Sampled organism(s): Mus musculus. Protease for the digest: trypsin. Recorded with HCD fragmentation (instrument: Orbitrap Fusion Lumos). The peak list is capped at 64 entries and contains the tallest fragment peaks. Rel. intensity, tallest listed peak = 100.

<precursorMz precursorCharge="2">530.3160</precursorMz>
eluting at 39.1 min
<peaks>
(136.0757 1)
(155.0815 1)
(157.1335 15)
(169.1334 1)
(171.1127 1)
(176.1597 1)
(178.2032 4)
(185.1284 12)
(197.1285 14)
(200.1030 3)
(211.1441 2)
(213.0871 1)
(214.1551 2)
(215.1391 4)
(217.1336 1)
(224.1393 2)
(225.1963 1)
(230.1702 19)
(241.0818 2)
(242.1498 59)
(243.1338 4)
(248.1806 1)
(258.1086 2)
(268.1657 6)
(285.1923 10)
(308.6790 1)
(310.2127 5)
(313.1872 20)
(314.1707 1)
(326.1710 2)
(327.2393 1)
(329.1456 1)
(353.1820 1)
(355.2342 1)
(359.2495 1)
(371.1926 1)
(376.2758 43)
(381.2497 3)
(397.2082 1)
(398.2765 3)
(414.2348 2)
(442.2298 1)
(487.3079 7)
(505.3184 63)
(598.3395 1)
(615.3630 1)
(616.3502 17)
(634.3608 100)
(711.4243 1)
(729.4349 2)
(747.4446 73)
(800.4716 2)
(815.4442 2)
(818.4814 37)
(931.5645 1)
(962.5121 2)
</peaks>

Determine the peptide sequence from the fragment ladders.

A neutral mass of 1058.617 Da follows from the precursor at m/z 530.3160 with charge 2+.

For the y series, read from the C-terminus and start from water plus a proton (19.018):
y1 376.2758: +357.2580 = K(+229.16)
y2 505.3184: +129.0426 = E
y3 634.3608: +129.0424 = E
y4 747.4446: +113.0838 = L/I
y5 818.4814: +71.0368 = A
y6 931.5645: +113.0831 = L/I
MH+ minus the last y ion: 128.06 = maybe Q, or A + G; order not shown

b series, read from the N-terminus, starting from a proton (1.007):
b? 242.1498: +241.1425 = maybe L/I + Q; order not shown
b? 313.1872: +71.0374 = A

That gives [128.06 Da]LALEEK[TMT6plex]; these steps do not settle the rest. Each L may be isoleucine.

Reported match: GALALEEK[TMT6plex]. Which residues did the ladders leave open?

128.06: GA, 128.059 by calculation
Its calculated mass is 1058.617 Da, and the precursor gives 1058.617.

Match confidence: 99%
Peak annotations:
m/z 157.1335: int(AL-CO)
m/z 185.1284: int(AL)
m/z 214.1551: a3
m/z 215.1391: int(LE-CO)
m/z 224.1393: b3-H2O
m/z 230.1702: intact tag
m/z 242.1498: b3
m/z 243.1338: int(LE)
m/z 285.1923: a4
m/z 313.1872: b4
m/z 314.1707: int(ALE)
m/z 359.2495: y1-NH3
m/z 376.2758: y1
m/z 487.3079: y2-H2O
m/z 505.3184: y2
m/z 616.3502: y3-H2O
m/z 634.3608: y3
m/z 729.4349: y4-H2O
m/z 747.4446: y4
m/z 800.4716: y5-H2O
m/z 818.4814: y5
m/z 931.5645: y6